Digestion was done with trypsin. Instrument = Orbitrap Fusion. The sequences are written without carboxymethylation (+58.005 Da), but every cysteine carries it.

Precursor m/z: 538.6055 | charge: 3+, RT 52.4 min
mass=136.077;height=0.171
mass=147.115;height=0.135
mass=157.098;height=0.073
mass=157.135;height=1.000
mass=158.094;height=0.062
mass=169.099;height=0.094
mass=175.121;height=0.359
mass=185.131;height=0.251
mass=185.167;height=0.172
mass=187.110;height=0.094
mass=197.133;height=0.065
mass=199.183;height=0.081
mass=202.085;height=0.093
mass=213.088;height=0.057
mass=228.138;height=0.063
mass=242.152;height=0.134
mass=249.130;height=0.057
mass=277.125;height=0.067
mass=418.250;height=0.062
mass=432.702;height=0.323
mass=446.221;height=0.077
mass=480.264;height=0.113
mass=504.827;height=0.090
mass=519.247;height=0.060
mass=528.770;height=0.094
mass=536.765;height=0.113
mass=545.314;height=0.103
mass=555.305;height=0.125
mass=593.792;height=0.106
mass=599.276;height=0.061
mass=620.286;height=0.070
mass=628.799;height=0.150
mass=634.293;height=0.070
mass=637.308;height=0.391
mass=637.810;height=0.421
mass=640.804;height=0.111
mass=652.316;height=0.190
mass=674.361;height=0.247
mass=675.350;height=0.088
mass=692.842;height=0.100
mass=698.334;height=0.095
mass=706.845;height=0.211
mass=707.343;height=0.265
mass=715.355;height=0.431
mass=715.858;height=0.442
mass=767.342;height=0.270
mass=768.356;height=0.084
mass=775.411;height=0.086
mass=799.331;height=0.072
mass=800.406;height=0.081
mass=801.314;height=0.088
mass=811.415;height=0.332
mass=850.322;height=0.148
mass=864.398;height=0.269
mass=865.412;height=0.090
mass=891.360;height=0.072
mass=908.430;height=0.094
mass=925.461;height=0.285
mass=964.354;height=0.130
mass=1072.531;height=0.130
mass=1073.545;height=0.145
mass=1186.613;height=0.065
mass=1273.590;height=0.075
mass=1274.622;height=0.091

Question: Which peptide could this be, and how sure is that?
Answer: AIGVSNFNHEQLER
Confidence in the match: 99%
Competing matches: n/a

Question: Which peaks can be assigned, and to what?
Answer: y1 (175.121) | y4 (545.314) | y5 (674.361) | y6 (811.415) | y7 (925.461) | y8 (1072.531) | y8++ (536.765) | y9++ (593.792) | y10 (1273.590) | y10++ (637.308) | y12++ (715.355) | b2 (185.131) | b3 (242.152) | y1-NH3 (158.094) | y7-NH3 (908.430) | y10-NH3++ (628.799) | y12-NH3++ (706.845) | a2 (157.135) | int GV (157.098) | int VS-H2O (169.099) | int VS (187.110) | int SN (202.085) | y10++ 13C (637.810) | y12-NH3++ 13C (707.343) | y12++ 13C (715.858)

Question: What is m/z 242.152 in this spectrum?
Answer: The ion at m/z 242.152 is b3, corresponding to the first 3 residues (AIG), charge 1+.

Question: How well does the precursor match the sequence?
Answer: The calculated m/z is 538.6059, so the error is -0.7 ppm.